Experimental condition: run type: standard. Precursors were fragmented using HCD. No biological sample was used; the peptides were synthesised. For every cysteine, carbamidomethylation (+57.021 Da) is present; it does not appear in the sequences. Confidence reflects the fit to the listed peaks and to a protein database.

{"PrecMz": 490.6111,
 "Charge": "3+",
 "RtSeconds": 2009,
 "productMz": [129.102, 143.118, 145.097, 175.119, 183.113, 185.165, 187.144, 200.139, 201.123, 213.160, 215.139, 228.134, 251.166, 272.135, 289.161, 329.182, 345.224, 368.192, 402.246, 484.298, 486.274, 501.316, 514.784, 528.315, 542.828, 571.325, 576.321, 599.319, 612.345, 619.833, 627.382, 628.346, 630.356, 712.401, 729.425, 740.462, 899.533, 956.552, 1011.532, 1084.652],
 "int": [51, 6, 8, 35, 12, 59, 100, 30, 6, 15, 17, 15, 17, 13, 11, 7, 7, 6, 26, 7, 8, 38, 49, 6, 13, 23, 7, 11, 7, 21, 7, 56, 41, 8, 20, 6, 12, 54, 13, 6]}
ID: TLNLGGNALDRVAR [firm, 99%]
Monoisotopic mass: 1468.8110 Da
Matched intensity: 50%
Neutral mass: 1468.811 Da
Residues whose order the peaks leave open: T1-L2, G6-D10, V12-A13
Assigned peaks: a2 = 187.144 | y12++ = 628.346 | y10++ = 514.784 | y1 = 175.119 | internal LN-CO = 200.139 | y11++ = 571.325 | y12-NH3++ = 619.833 | y4++ = 251.166 | b2 = 215.139 | internal LN = 228.134 | y10-NH3 = 1011.532 | internal DR = 272.135 | y5-NH3 = 599.319 | y9++ = 486.274 | y3 = 345.224 | y4-NH3 = 484.298 | b3 = 329.182